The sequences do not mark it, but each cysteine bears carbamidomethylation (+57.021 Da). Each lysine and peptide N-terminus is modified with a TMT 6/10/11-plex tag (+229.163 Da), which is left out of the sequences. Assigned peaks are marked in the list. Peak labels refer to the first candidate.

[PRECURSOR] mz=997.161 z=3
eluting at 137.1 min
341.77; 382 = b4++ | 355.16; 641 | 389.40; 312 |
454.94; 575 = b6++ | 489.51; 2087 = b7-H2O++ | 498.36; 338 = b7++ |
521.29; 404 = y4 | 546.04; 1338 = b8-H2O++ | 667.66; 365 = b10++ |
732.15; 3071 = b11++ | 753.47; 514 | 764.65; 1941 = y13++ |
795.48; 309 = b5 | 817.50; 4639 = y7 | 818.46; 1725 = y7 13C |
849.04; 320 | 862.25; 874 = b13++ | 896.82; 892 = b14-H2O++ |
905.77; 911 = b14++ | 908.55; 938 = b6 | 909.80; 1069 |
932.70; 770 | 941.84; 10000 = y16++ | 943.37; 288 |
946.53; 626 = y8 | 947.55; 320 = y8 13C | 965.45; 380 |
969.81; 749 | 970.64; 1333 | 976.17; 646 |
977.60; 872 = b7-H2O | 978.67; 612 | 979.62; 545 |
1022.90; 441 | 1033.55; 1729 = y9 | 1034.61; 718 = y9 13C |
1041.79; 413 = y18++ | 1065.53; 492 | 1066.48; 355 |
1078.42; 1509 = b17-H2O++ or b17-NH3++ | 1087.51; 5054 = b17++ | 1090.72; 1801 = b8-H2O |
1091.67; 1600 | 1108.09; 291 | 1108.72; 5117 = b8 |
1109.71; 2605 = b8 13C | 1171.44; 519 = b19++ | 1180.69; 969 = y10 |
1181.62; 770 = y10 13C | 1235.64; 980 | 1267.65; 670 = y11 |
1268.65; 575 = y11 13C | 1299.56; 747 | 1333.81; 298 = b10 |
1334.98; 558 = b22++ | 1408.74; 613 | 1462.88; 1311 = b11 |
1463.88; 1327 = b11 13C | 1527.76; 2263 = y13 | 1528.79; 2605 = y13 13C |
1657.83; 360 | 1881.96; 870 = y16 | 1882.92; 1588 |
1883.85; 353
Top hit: NHNSLLSLPQEPYSFSEPAQQAM[Oxidation]R
Assignment confidence: 99%
PTMs: oxidation on M23
Chemical formula: C127[13C]4H202N35[15N]O42S
Bond coverage: 15 of 23
Source protein: Lysosomal alpha-glucosidase (GAA, P10253)
Position in protein: 673-696
Neutral mass: 2988.461 Da

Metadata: Derived from Homo sapiens. Conditions of this sample: run type: fraction series; strain: Jurkat; material: cells; health: T-cell acute lymphoblastic leukemia cell line; time: 4 hours; tmt channels: vehicle (DMSO) x3, ALV1 1 µM, ALV2 1 µM; fraction: 13. Peptides were produced with trypsin as the protease. Precursors were fragmented using CID; instrument: Orbitrap Fusion Lumos. Fragment m/z values are accurate only to about 0.5.